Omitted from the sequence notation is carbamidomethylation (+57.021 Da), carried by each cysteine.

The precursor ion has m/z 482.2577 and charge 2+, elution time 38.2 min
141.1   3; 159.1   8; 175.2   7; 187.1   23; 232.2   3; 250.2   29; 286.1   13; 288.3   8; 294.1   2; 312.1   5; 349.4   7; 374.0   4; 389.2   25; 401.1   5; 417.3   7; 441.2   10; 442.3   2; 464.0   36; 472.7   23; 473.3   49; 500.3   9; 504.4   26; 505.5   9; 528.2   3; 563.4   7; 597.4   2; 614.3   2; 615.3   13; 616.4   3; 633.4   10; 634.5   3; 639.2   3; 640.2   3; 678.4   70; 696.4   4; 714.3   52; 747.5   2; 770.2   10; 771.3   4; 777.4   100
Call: GEVDVDVPK[Label:13C(6)]
P(correct): 0.99
Bonds covered: 6 of 8; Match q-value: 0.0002; Observed mass: 962.501 Da
Matched peaks:
* 159.1 = a(2)
* 187.1 = b(2)
* 232.2 = y(2)-H2O
* 250.2 = y(2)
* 286.1 = b(3)
* 349.4 = y(3)
* 389.2 = y(7)^2+
* 401.1 = b(4)
* 464.0 = y(4)
* 473.3 = parent-H2O^2+
* 500.3 = b(5)
* 563.4 = y(5)
* 597.4 = b(6)-H2O
* 615.3 = b(6)
* 616.4 = b(6) 13C
* 678.4 = y(6)
* 696.4 = b(7)-H2O
* 714.3 = b(7)
* 777.4 = y(7)

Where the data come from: The biological source of the sample is Mus musculus. Conditions of this sample: strain: TtT/GF; material: cultured cells; silac mix: vehicle (light) and SB431542 TGFβ receptor I inhibitor (heavy); fraction: fraction 1. Digestion protease: trypsin. Acquisition was done on LTQ Orbitrap. Fragment m/z values are accurate only to about 0.5.